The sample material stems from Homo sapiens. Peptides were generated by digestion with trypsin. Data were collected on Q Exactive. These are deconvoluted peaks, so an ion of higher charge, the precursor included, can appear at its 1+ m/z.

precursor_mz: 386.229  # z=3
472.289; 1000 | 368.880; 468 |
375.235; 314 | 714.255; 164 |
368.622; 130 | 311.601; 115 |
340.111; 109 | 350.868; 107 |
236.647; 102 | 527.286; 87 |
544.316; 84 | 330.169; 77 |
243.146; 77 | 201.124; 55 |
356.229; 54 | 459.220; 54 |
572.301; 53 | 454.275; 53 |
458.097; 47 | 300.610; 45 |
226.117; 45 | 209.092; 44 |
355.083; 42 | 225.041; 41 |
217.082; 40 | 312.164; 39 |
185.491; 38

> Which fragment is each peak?
y3+ = 375.235; y4+ = 472.289; y4++ = 236.647; b2+ = 243.146; b4+ = 459.220; b5+ = 572.301; y4-H2O+ = 454.275; b2-NH3+ = 226.117; b3-H2O+ = 312.164; internal TV = 201.124; internal SE = 217.082; internal SEL = 330.169

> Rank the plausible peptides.
NKSELLPTVR
Est. probability: 0.99
Could also be: none in contention

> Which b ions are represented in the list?
b2, b4 and b5.

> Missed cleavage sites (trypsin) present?
Uncut after K2; total 1.